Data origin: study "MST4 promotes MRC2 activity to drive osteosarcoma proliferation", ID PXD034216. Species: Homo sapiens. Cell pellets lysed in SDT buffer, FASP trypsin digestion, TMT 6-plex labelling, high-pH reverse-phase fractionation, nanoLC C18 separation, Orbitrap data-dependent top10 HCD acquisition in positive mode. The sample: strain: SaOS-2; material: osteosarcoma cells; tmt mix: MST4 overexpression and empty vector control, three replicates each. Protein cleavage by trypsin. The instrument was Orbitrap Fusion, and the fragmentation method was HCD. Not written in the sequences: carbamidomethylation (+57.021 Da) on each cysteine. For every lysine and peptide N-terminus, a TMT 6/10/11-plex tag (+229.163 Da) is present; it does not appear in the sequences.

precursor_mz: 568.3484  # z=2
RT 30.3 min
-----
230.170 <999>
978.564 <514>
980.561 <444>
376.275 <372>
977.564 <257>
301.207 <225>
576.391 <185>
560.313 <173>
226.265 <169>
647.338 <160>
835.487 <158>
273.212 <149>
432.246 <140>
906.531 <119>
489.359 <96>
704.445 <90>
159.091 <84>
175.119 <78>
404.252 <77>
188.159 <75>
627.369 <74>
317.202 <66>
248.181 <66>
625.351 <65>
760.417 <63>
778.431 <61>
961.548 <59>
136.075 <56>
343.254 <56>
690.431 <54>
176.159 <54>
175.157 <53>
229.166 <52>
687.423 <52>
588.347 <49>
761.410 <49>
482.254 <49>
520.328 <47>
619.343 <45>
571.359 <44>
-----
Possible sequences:
#1 AM[+15.9949]GAALK [possible, 60%]
Neutral mass: 1134.682 Da
Fragment annotation: 230.170 is intact tag | 273.212 is a1 | 301.207 is b1 | 376.275 is y1 | 489.359 is y2 | 619.343 is a5 | 647.338 is b5 | 760.417 is b6 | 835.487 is y6